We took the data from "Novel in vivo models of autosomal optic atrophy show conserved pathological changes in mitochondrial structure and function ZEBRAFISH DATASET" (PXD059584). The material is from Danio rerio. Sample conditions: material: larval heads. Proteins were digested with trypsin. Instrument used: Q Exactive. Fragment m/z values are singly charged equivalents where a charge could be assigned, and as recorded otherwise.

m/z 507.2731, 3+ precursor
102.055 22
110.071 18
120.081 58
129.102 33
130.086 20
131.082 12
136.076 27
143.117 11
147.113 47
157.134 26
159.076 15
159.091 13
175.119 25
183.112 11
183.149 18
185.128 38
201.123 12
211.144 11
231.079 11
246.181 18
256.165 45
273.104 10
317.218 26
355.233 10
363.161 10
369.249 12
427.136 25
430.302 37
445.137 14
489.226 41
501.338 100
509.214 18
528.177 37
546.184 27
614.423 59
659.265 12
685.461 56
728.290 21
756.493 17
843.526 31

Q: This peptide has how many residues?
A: Number of residues: 15.

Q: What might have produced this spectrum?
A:
* EGEM[Oxidation]TLSAALALAVK	99%

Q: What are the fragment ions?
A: a1 = 102.055 | y1-H2O = 129.102 | y1-NH3 = 130.086 | y1 = 147.113 | int AL-CO = 157.134 | a2 = 159.076 | int LS-H2O = 183.112 | int AL = 185.128 | int LS = 201.123 | y2 = 246.181 | int AAL = 256.165 | y3 = 317.218 | int ALAV = 355.233 | int ALAL = 369.249 | y4 = 430.302 | b4-H2O = 445.137 | y5 = 501.338 | b5-H2O = 546.184 | y6 = 614.423 | b6-H2O = 659.265 | y7 = 685.461 | y8 = 756.493 | y9 = 843.526

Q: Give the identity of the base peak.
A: The ion y5 gives the peak at m/z 501.338; it corresponds to the last 5 residues (ALAVK), charge 1+.

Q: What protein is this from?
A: Proteasome subunit alpha type (psma4, Q7ZV77), residues 181 to 195.